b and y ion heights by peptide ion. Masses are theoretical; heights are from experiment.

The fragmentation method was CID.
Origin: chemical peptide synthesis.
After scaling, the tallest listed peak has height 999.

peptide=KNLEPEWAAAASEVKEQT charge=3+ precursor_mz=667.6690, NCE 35
484.745,"59" = b8(2+)
485.272,"294" = b4
505.262,"176" = y4
520.264,"206" = b9(2+)
552.780,"59" = y11(2+)
555.783,"529" = b10(2+)
582.325,"118" = b5
591.301,"617" = b11(2+)
604.330,"323" = y5
634.817,"235" = b12(2+)
645.820,"118" = y12(2+)
699.338,"470" = b13(2+)
733.373,"88" = y6
748.873,"558" = b14(2+)
758.868,"59" = y14(2+)
812.920,"470" = b15(2+)
820.405,"206" = y7
877.441,"646" = b16(2+)
891.442,"88" = y8
897.446,"59" = b7
936.952,"29" = y17(2+)
941.471,"999" = b17(2+)
968.484,"59" = b8
1039.521,"59" = b9
1110.558,"59" = b10
1181.595,"29" = b11

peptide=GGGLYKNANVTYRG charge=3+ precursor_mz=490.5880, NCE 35
232.140,"10" = y2
248.629,"60" = y4(2+)
285.156,"130" = b4
288.661,"10" = b6(2+)
298.164,"70" = y5(2+)
345.682,"30" = b7(2+)
355.185,"60" = y6(2+)
381.201,"60" = b8(2+)
390.704,"50" = y7(2+)
395.204,"390" = y3
438.222,"240" = b9(2+)
448.219,"110" = b5
496.251,"460" = y4
511.773,"150" = y9(2+)
538.280,"150" = b11(2+)
576.314,"40" = b6
593.304,"999" = y10(2+)
595.320,"240" = y5
619.812,"30" = b12(2+)
649.846,"50" = y11(2+)
678.357,"120" = y12(2+)
690.357,"40" = b7
709.363,"60" = y6
761.394,"50" = b8
875.437,"100" = b9
974.505,"10" = b10

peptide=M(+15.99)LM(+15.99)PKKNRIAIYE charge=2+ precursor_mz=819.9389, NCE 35
608.329,"143" = y5
616.362,"285" = y10(2+)
633.310,"999" = b5
664.881,"714" = b11(2+)
689.879,"285" = y11(2+)
746.421,"714" = y12(2+)
878.473,"285" = y7
1006.568,"285" = y8
1231.716,"714" = y10

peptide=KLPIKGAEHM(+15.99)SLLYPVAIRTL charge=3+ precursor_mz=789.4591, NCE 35
242.186,"30" = b2
339.239,"20" = b3
354.742,"40" = b7(2+)
385.250,"80" = y7(2+)
389.251,"40" = y3
452.323,"20" = b4
466.782,"50" = y8(2+)
487.793,"30" = b9(2+)
502.335,"50" = y4
561.310,"50" = b10(2+)
573.372,"100" = y5
580.418,"40" = b5
604.826,"30" = b11(2+)
623.382,"10" = y11(2+)
637.440,"10" = b6
661.368,"240" = b12(2+)
672.440,"70" = y6
696.900,"10" = y12(2+)
708.477,"20" = b7
717.911,"589" = b13(2+)
765.429,"60" = y13(2+)
769.493,"999" = y7
799.442,"390" = b14(2+)
837.519,"30" = b8
865.469,"20" = y15(2+)
893.980,"80" = y16(2+)
897.503,"40" = b16(2+)
932.556,"450" = y8
958.027,"50" = y17(2+)
974.578,"40" = b9
989.563,"70" = b18(2+)
1014.569,"20" = y18(2+)
1045.641,"190" = y9
1063.096,"549" = y19(2+)
1119.638,"100" = y20(2+)
1121.614,"10" = b10
1158.724,"30" = y10
1245.757,"50" = y11
1434.814,"10" = b13
1597.877,"10" = b14